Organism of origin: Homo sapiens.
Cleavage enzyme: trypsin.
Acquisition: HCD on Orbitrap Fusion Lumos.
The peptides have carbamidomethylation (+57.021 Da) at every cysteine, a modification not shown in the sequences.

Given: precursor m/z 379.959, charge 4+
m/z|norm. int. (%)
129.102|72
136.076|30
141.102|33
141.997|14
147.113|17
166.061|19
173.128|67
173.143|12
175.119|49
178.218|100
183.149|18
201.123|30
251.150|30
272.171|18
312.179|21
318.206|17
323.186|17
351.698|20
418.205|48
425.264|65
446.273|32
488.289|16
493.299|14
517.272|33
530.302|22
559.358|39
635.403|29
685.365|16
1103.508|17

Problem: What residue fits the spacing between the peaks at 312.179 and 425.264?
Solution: Observed difference: 113.085. Matching residue: leucine or isoleucine (L/I). Residue mass: 113.084.

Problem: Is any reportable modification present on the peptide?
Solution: Yes; a diglycine remnant of ubiquitin on K5.

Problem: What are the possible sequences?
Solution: LHQCK[+114.0429]TPIIHR (almost certain)

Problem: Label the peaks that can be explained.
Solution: 175.119 y1 | 251.150 b2 | 312.179 y2 | 318.206 y5^2 | 425.264 y3 | 635.403 y5

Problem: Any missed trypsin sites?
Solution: Zero missed sites.

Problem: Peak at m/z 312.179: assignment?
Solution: You are looking at y2 at m/z 312.179, which corresponds to the last 2 residues (HR), charge 1+.